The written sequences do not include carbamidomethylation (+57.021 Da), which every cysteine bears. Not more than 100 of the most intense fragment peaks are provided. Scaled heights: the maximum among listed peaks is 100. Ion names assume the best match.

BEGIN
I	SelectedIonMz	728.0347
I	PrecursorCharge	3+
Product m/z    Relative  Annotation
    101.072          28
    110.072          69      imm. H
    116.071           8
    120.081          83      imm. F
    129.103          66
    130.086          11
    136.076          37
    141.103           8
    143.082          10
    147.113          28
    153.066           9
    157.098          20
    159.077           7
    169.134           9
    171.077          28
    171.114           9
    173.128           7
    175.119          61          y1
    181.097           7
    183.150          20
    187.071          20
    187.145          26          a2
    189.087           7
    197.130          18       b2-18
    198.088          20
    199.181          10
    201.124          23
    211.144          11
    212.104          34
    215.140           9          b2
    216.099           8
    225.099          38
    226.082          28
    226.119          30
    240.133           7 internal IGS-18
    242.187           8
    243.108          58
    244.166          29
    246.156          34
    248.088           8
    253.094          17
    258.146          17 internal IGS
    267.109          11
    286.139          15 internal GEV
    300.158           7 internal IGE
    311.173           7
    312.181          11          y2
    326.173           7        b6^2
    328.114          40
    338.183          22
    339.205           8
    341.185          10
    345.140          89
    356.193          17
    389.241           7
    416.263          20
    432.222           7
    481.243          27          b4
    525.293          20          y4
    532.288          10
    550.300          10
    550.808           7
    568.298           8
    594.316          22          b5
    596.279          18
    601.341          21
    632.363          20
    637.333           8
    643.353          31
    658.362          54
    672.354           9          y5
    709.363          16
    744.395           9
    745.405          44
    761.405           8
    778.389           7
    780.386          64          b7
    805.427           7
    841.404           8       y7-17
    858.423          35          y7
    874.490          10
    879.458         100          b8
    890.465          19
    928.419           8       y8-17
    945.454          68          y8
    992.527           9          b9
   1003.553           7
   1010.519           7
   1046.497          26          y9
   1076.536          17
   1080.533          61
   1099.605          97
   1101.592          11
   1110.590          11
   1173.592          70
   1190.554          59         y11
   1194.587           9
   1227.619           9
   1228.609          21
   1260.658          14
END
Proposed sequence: TLEHIGEVIGSTSEGFNVHR
P(correct): 0.99
Mods: none
Molecular formula: C94H148N28O32
Theoretical neutral mass: 2181.0814 Da
Precursor mass error: +0.4 ppm
Bond coverage: 14 of 19
Measured neutral mass: 2181.082 Da
Order not fixed by the main ion series: T1-L2, E3-H4, G10-S11, E14-G15, N17-V18

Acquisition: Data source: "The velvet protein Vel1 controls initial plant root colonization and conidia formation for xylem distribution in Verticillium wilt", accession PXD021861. The sample was sourced from Verticillium dahliae JR2. Recorded for this sample: strain: JR2; material: mycelium; medium: potato dextrose medium; time: 72 h growth; extract: GFP-Trap affinity pull-down. Proteins were cut into peptides with trypsin. Recorded on Q Exactive HF. The peak lists were processed by MaxQuant, which moves fragments of known charge to their 1+ m/z.